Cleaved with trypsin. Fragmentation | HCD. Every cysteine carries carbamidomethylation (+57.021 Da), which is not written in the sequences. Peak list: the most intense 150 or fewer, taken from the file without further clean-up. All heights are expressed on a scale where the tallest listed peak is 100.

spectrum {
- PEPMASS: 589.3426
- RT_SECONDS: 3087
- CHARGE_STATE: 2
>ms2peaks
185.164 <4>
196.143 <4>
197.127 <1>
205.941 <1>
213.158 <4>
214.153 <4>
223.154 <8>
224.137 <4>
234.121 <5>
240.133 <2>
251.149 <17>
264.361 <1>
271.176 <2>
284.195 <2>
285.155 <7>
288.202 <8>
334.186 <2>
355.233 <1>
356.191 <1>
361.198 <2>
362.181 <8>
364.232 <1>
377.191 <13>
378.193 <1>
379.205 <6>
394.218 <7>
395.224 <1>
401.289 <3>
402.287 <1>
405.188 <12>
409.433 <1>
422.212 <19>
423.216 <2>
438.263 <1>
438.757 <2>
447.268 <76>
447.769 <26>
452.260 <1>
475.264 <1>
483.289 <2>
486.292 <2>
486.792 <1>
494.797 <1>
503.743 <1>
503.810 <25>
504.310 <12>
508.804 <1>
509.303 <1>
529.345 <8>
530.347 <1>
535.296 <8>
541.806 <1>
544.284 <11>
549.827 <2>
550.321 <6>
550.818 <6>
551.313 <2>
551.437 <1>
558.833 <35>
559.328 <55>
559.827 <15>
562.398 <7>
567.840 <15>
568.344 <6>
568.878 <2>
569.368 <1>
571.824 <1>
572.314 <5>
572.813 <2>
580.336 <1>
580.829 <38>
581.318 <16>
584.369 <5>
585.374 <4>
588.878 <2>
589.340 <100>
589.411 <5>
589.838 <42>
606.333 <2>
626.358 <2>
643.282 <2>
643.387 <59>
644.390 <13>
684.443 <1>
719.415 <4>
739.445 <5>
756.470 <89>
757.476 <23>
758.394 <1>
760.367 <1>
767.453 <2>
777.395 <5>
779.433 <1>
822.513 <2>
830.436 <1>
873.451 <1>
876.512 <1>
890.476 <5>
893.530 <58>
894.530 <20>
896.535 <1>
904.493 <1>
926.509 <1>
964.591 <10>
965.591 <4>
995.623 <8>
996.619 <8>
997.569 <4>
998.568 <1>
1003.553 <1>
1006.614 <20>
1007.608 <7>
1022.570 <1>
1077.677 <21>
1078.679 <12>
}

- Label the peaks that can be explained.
  288.202 -> y2+ | 401.289 -> y3+ | 529.345 -> y4+ | 643.387 -> y5+ | 756.470 -> y6+ | 893.530 -> y7+ | 447.268 -> y7++ | 1006.614 -> y8+ | 503.810 -> y8++ | 285.155 -> b2+ | 422.212 -> b3+ | 535.296 -> b4+ | 777.395 -> b6+ | 890.476 -> b7+ | 271.176 -> y2-NH3+ | 626.358 -> y5-NH3+ | 739.445 -> y6-NH3+ | 876.512 -> y7-NH3+ | 438.757 -> y7-NH3++ | 405.188 -> b3-NH3+ | 760.367 -> b6-NH3+ | 873.451 -> b7-NH3+ | 394.218 -> a3+ | 580.336 -> precursor-H2O++ | 580.829 -> precursor-NH3++ | 589.340 -> precursor++ | 223.154 -> int(LH-CO) | 251.149 -> int(LH) | 355.233 -> int(QLI) | 356.191 -> int(LNQ) | 364.232 -> int(LHL) | 395.224 -> a3+ M+1 | 423.216 -> b3+ M+1 | 447.769 -> y7++ M+1 | 504.310 -> y8++ M+1 | 530.347 -> y4+ M+1 | 589.838 -> precursor++ M+1 | 644.390 -> y5+ M+1 | 757.476 -> y6+ M+1 | 894.530 -> y7+ M+1

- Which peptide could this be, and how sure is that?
  [Carbamyl]-QLHLNQLIR, probability 99%

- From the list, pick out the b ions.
  b2, b3, b4, b6 and b7.

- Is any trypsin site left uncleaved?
  Zero.